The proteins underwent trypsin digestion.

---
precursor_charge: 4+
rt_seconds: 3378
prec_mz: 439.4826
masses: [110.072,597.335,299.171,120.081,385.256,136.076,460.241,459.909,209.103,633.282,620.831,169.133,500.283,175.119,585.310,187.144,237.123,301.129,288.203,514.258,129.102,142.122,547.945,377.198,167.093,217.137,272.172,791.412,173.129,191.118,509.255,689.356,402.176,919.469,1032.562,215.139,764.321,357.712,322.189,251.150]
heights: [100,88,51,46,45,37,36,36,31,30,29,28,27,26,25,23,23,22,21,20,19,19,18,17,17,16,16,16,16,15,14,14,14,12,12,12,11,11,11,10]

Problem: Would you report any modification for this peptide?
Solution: No, none.

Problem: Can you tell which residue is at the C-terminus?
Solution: R, arginine.

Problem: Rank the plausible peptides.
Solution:
1) LTYHAHLQGHPDLPR, 99%

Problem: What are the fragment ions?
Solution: 175.119 [y1] | 272.172 [y2] | 385.256 [y3] | 500.283 [y4] | 597.335 [y5] | 299.171 [y5 2+] | 791.412 [y7] | 919.469 [y8] | 460.241 [y8 2+] | 1032.562 [y9] | 585.310 [y10 2+] | 620.831 [y11 2+] | 689.356 [y12 2+] | 459.909 [y12 3+] | 514.258 [y13 3+] | 547.945 [y14 3+] | 215.139 [b2] | 187.144 [a2] | 209.103 [HA internal] | 251.150 [HL internal] | 301.129 [YH internal] | 322.189 [AHL internal] | 402.176 [TYH internal] | 110.072 [imm(H)] | 136.076 [imm(Y)]

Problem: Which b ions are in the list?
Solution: b2.